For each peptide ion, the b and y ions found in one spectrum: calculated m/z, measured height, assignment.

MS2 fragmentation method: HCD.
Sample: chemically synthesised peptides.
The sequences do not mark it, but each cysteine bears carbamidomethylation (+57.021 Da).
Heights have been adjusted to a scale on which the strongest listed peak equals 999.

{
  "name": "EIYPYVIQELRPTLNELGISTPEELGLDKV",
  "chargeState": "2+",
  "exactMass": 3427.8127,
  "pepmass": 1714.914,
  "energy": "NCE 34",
  "productMz": [243.134, 246.181, 361.208, 406.197, 474.292, 503.250, 531.314, 644.398, 765.382, 773.440, 999.536, 1187.615, 1404.752, 1715.937],
  "I": [513, 647, 217, 145, 191, 164, 863, 507, 201, 172, 999, 250, 209, 403],
  "ann": ["b2", "y2", "y3", "b3", "y4", "b4", "y5", "y6", "b6", "y7", "y9", "y11", "b11", "b14"]
}

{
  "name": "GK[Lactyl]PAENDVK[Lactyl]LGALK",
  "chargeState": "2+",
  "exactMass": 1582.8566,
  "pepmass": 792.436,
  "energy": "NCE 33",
  "productMz": [147.113, 258.145, 260.197, 331.234, 355.198, 388.255, 426.235, 501.340, 579.822, 663.867, 701.456, 784.347, 800.524, 915.551, 1029.594, 1158.636, 1229.674, 1326.726],
  "I": [205, 497, 153, 35, 49, 247, 24, 204, 22, 705, 246, 86, 183, 107, 276, 294, 235, 999],
  "ann": ["y1", "b2", "y2", "y3", "b3", "y4", "b4", "y5", "y10(2+)", "y12(2+)", "y6", "b7", "y7", "y8", "y9", "y10", "y11", "y12"]
}

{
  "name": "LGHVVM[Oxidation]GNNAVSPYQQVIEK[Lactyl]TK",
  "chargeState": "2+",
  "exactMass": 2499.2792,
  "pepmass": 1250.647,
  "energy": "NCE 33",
  "productMz": [147.113, 248.160, 308.172, 407.240, 448.277, 506.309, 577.319, 653.344, 690.403, 789.472, 824.408, 917.530, 938.451, 1009.488, 1045.589, 1108.557, 1177.594, 1195.589, 1305.705, 1392.737, 1562.842],
  "I": [77, 162, 999, 533, 295, 413, 338, 128, 377, 110, 87, 107, 66, 172, 83, 179, 85, 125, 420, 351, 55],
  "ann": ["y1", "y2", "b3", "b4", "y3", "b5", "y4", "b6", "y5", "y6", "b8", "y7", "b9", "b10", "y8", "b11", "b21(2+)", "b12", "y10", "y11", "y13"]
}

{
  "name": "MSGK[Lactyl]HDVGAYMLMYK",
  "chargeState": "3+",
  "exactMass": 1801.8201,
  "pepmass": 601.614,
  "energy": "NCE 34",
  "productMz": [147.113, 219.080, 310.176, 364.655, 441.217, 554.301, 559.750, 664.312, 685.341, 728.303, 827.372, 836.397, 848.404, 884.393, 919.442, 976.463, 1075.531, 1118.494, 1190.558, 1249.534, 1327.617],
  "I": [973, 84, 999, 145, 564, 496, 105, 357, 483, 217, 115, 215, 297, 117, 170, 572, 226, 389, 346, 111, 149],
  "ann": ["y1", "b2", "y2", "b6(2+)", "y3", "y4", "b10(2+)", "y11(2+)", "y5", "b6", "b7", "y14(2+)", "y6", "b8", "y7", "y8", "y9", "b10", "y10", "b11", "y11"]
}

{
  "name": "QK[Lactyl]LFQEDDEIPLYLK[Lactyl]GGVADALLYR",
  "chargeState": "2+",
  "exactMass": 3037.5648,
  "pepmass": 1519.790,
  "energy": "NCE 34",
  "productMz": [175.119, 329.182, 442.266, 635.388, 1034.563, 1234.679, 1347.763, 1510.826, 1720.963],
  "I": [236, 409, 295, 835, 566, 397, 349, 275, 999],
  "ann": ["y1", "b2", "b3", "y5", "y10", "y11", "y12", "y13", "y15"]
}

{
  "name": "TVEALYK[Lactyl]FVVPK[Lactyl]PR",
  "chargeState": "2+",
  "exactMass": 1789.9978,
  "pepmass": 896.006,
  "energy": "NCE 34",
  "productMz": [175.119, 201.123, 272.172, 330.166, 401.203, 472.288, 514.287, 569.341, 668.409, 677.350, 767.477, 877.467, 914.546, 1114.662, 1277.725, 1390.809, 1461.846, 1590.889],
  "I": [153, 299, 165, 255, 276, 36, 68, 999, 524, 42, 412, 61, 735, 518, 630, 142, 79, 56],
  "ann": ["y1", "b2", "y2", "b3", "b4", "y3", "b5", "y4", "y5", "b6", "y6", "b7", "y7", "y8", "y9", "y10", "y11", "y12"]
}

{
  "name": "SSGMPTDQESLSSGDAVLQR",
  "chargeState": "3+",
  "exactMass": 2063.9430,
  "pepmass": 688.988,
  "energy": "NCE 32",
  "productMz": [175.071, 175.119, 232.093, 293.687, 303.178, 363.133, 416.262, 423.227, 466.743, 515.330, 586.367, 676.261, 695.352, 701.394, 752.866, 758.416, 803.389, 804.319, 845.448, 851.916, 932.480, 933.362, 1020.394, 1045.564, 1132.596, 1220.510, 1261.638, 1605.771],
  "I": [171, 999, 666, 17, 201, 89, 619, 22, 44, 174, 238, 14, 17, 192, 20, 388, 18, 72, 169, 45, 528, 90, 46, 159, 60, 8, 22, 5],
  "ann": ["b2", "y1", "b3", "y5(2+)", "y2", "b4", "y3", "y8(2+)", "y9(2+)", "y4", "y5", "b7", "y13(2+)", "y6", "y14(2+)", "y7", "y15(2+)", "b8", "y8", "y16(2+)", "y9", "b9", "b10", "y10", "y11", "b12", "y12", "y15"]
}

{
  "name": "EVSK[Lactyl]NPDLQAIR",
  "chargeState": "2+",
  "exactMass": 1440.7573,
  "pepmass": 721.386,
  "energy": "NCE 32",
  "productMz": [175.119, 229.118, 288.203, 316.150, 359.240, 406.735, 463.756, 487.299, 600.383, 630.309, 715.410, 727.362, 812.462, 926.505, 955.473, 1083.532, 1126.621, 1213.654, 1267.653],
  "I": [552, 862, 100, 313, 53, 12, 13, 50, 351, 27, 86, 39, 999, 617, 22, 4, 27, 209, 6],
  "ann": ["y1", "b2", "y2", "b3", "y3", "y7(2+)", "y8(2+)", "y4", "y5", "b5", "y6", "b6", "y7", "y8", "b8", "b9", "y9", "y10", "b11"]
}

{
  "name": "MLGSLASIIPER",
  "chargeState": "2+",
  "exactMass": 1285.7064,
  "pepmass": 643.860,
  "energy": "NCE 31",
  "productMz": [175.119, 245.132, 302.153, 389.185, 401.214, 493.287, 502.269, 514.298, 573.307, 578.340, 627.382, 714.414, 773.423, 785.452, 898.536, 1042.589, 1155.673],
  "I": [728, 690, 192, 283, 803, 26, 57, 240, 123, 20, 303, 649, 16, 767, 235, 999, 69],
  "ann": ["y1", "b2", "b3", "b4", "y3", "y9(2+)", "b5", "y4", "b6", "y11(2+)", "y5", "y6", "b8", "y7", "y8", "y10", "y11"]
}

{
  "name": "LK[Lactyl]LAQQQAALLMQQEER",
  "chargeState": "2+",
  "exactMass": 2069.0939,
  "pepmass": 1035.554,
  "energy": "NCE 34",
  "productMz": [175.119, 304.162, 314.207, 427.292, 498.329, 561.263, 689.321, 820.362, 933.446, 1046.530, 1117.567, 1188.604, 1316.663, 1444.721],
  "I": [576, 171, 999, 339, 74, 129, 170, 341, 292, 212, 230, 327, 209, 94],
  "ann": ["y1", "y2", "b2", "b3", "b4", "y4", "y5", "y6", "y7", "y8", "y9", "y10", "y11", "y12"]
}